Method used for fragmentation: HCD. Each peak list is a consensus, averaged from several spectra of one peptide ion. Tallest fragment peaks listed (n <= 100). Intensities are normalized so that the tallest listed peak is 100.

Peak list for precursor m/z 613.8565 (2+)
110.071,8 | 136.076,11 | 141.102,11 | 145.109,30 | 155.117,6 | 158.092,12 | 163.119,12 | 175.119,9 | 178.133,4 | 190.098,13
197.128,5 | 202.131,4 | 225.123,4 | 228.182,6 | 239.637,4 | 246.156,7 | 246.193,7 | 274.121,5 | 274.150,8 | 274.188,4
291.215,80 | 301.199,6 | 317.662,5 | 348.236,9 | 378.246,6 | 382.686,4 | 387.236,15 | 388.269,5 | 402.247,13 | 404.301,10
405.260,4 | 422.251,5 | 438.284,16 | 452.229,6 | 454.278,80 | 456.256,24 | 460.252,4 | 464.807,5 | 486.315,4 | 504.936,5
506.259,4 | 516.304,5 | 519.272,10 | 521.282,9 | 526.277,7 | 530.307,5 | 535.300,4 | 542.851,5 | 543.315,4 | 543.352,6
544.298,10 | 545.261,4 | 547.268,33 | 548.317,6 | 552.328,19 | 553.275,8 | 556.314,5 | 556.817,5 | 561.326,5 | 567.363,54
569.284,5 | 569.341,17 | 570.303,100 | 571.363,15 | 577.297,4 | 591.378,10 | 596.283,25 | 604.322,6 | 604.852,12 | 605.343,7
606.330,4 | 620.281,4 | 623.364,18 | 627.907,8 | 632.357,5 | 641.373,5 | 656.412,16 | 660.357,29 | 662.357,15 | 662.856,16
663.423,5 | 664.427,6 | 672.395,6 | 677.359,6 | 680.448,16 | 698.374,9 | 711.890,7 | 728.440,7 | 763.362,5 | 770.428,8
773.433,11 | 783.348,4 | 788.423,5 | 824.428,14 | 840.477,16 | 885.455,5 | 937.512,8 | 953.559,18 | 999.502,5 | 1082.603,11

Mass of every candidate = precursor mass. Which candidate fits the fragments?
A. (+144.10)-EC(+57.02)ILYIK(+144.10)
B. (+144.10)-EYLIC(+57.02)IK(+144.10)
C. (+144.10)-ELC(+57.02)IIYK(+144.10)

Candidate C. How many b and y ions match? 8 for A, 4 for B and 11 for C.

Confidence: firm
Annotated peaks: 136.076: imm(Y), 145.109: intact tag, 246.156: a1, 274.150: b1, 274.188: y1-NH3, 291.215: y1, 387.236: b2, 454.278: y2, 519.272: a3, 547.268: b3, 567.363: y3, 604.852: p-H2O++, 605.343: p-NH3++, 632.357: a4, 660.357: b4, 663.423: y4-NH3, 680.448: y4, 773.433: b5, 840.477: y5, 953.559: y6